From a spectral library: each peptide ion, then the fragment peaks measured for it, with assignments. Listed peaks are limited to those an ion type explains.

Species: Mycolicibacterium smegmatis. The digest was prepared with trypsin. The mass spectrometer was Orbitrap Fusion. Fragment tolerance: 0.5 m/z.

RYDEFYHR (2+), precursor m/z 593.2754
129.10  20 a1
136.23  12 Imm-Y
157.09  25 y1-H2O
175.13  100 y1
295.15  18 y2-NH3
320.17  14 b2
418.17  13 b3-NH3
435.20  56 b3
436.17  9 b3 13C
458.17  11 y3-NH3
506.41  26 b7++ or y7-H2O++
515.27  12 y7++
564.27  35 b4
711.37  15 b5
751.35  41 y5
752.36  20 y5 13C
846.42  37 a6
866.36  19 y6
874.43  46 b6
875.46  19 b6 13C
983.44  19 a7
1011.44  43 b7
1029.58  26 y7
Probability: 0.99

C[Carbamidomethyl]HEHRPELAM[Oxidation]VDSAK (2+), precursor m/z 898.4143
129.11  40 y1-H2O
147.10  31 y1
218.22  35 y2
270.15  15 a2
298.14  77 b2
305.15  100 y3
409.20  19 b3-H2O
420.23  70 y4
427.24  50 b3
519.29  18 y5
564.28  24 b4
565.95  45 b9++
685.42  22 y12++
720.43  43 b5
889.73  50 precursor-H2O++
946.39  28 b7
1102.62  11 a9
1113.68  14 b9-NH3
1130.65  31 b9
1348.73  10 a11
1369.77  20 y12
Probability: 0.99

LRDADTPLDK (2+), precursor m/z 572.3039
129.18  75 y1-H2O
147.17  91 y1
262.14  100 y2
270.22  20 b2
375.24  12 y3
385.25  25 b3
472.30  44 y4
554.34  11 b5-NH3
563.42  29 precursor-H2O++
654.32  26 b6-H2O
672.37  97 b6
882.46  49 b8
883.52  14 b8 13C
997.49  84 b9
998.59  29 b9 13C
Probability: 0.99